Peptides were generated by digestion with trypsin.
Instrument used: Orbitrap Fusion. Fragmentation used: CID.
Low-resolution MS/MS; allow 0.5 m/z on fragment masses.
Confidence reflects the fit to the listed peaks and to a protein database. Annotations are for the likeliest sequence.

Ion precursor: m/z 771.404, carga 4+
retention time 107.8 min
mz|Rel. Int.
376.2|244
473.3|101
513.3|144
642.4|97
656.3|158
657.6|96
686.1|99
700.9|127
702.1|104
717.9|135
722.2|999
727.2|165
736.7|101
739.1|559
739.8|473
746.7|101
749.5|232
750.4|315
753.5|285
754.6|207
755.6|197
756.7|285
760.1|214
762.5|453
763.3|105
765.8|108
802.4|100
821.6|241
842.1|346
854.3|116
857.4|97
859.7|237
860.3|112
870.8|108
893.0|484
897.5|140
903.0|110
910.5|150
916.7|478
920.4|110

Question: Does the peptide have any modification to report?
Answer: Yes, a TMT 6/10/11-plex tag on K27.

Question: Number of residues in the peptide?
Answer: A total of 27 residues.

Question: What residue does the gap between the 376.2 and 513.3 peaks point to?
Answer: Observed 137.1, residue mass 137.1, matched to histidine (H).

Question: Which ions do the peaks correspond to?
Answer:
376.2: y1
513.3: y2
700.9: b14(2+) or b21(3+)
739.1: b22(3+) or y4
749.5: b15(2+)
821.6: y21(3+)
842.1: y13(2+)
893.0: b18(2+) or y23(3+)
910.5: y14(2+)
916.7: y24(3+)

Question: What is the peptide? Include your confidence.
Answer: VVHAVDGTAENGIHPLSSSEVDELIHK[TMT6plex]
How sure: very strong

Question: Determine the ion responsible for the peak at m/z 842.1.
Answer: The ion at m/z 842.1 is y13(2+), corresponding to the last 13 residues (PLSSSEVDELIHK), charge 2+.

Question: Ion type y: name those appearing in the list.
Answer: y1, y2, y13, y14, y21 and y24.